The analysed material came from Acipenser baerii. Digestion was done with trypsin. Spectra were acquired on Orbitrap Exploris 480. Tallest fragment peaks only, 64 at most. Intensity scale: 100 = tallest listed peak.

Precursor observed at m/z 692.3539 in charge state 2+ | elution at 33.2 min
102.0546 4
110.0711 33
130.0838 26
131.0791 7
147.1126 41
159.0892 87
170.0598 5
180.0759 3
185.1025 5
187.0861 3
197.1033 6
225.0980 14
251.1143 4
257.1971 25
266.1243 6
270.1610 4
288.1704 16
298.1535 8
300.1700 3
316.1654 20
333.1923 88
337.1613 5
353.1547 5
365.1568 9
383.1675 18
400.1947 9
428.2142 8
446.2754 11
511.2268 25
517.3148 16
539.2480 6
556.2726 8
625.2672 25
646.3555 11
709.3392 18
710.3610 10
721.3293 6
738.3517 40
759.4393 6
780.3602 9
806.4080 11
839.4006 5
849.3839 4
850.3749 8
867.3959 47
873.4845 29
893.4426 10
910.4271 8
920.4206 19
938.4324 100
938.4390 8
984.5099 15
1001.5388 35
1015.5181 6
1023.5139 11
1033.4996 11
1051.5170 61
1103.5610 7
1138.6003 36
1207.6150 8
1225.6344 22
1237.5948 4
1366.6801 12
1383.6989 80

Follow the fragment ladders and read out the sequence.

The precursor ion (m/z 692.3539, charge 2+) has a neutral mass of 1382.693 Da.

Reading the y ions from the C-terminus, with water plus a proton (19.018) as the start:
y1 147.1126: +128.0948 = K
y2 333.1923: +186.0797 = W
y3 446.2754: +113.0831 = L/I
y4 517.3148: +71.0394 = A
y5 646.3555: +129.0407 = E
y6 759.4393: +113.0838 = L/I
y7 873.4845: +114.0452 = N
y8 1001.5388: +128.0543 = Q
y9 1138.6003: +137.0615 = H
y10 1225.6344: +87.0341 = S
Spacing between the final y ion and MH+: 158.07 = a gap that may be A + S, or G + T (this step gives no order)

b series (read from the N-terminus; start 1.007, a proton):
b? 383.1675: +382.1602 = an open gap
b? 511.2268: +128.0593 = Q
b? 625.2672: +114.0404 = N
b? 738.3517: +113.0845 = L/I
b? 867.3959: +129.0442 = E
b? 938.4324: +71.0365 = A
b? 1051.5170: +113.0846 = L/I
b? 1237.5948: +186.0778 = W
Spacing between the final b ion and MH+ minus water: 128.10 = K

Sequence with mass gaps: [gap 158.07]SHQNLEALWK. Mass does not tell L from I, so L stands for either.

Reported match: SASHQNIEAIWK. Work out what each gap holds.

SA weighs 158.069, for the gap of 158.07.
The peptide's calculated mass is 1382.694 Da.

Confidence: 99%
Assigned peaks: 938.4324 [b9], 333.1923 [y2], 159.0892 [imm(W)], 1383.6989 [precursor], 1051.5170 [b10], 867.3959 [b8], 147.1126 [y1], 738.3517 [b7], 1138.6003 [y9], 1001.5388 [y8], 110.0711 [imm(H)], 873.4845 [y7], 130.0838 [y1-NH3], 511.2268 [b5], 625.2672 [b6], 1225.6344 [y10], 316.1654 [y2-NH3], 920.4206 [b9-H2O], 383.1675 [b4], 517.3148 [y4], 984.5099 [y8-NH3], 225.0980 [int(SH)], 446.2754 [y3], 646.3555 [y5], 1033.4996 [b10-H2O], 710.3610 [a7], 365.1568 [b4-H2O], 1207.6150 [y10-H2O], 850.3749 [b8-NH3], 428.2142 [int(NIEA)], 131.0791 [a2], 759.4393 [y6], 197.1033 [int(SH-CO)], 721.3293 [b7-NH3], 266.1243 [int(HQ)], 839.4006 [a8], 353.1547 [int(SHQ)], 849.3839 [b8-H2O], 1237.5948 [b11], 102.0546 [imm(E)], 300.1700 [int(IW)]